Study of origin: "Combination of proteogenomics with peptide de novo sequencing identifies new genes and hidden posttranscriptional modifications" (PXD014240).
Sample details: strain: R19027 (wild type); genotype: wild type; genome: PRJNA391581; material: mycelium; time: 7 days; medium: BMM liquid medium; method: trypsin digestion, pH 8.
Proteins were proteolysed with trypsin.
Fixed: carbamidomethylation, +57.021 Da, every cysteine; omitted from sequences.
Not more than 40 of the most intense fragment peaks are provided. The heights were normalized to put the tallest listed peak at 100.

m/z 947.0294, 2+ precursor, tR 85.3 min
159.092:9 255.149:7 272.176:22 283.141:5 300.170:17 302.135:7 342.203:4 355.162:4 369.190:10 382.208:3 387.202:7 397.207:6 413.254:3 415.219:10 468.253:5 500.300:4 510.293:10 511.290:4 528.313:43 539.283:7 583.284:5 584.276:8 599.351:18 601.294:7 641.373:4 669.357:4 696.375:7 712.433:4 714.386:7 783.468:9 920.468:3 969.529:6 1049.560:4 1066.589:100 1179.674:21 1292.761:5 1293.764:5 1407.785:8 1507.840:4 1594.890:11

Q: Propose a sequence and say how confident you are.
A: WLSVDILPGEAIAPNAVK - firm

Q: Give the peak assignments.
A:
m/z 1066.589: y11+
m/z 528.313: y5+
m/z 272.176: a2+
m/z 1179.674: y12+
m/z 599.351: y6+
m/z 300.170: b2+
m/z 415.219: int. LSVD
m/z 369.190: b3-H2O+
m/z 783.468: y8+
m/z 159.092: imm. W
m/z 1407.785: y14+
m/z 696.375: b6-H2O+
m/z 714.386: b6+
m/z 601.294: b5+
m/z 539.283: int. PGEAIA
m/z 387.202: b3+
m/z 302.135: int. SVD
m/z 969.529: y10+
m/z 397.207: int. LPGE
m/z 468.253: b4-H2O+
m/z 583.284: b5-H2O+
m/z 283.141: int. APN
m/z 1293.764: y13+ 13C
m/z 1292.761: y13+
m/z 712.433: y7+
m/z 1049.560: y11-NH3+
m/z 355.162: int. PGEA
m/z 511.290: y5-NH3+
m/z 342.203: int. DIL
m/z 382.208: int. PNAV

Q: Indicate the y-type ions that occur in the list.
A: y5, y6, y7, y8, y10, y11, y12, y13 and y14.

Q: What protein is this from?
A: Mitochondrial protein import protein MAS5 (SMACR_00364, A0A8S8ZR98), residues 299 to 316.

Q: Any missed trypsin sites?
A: No, none.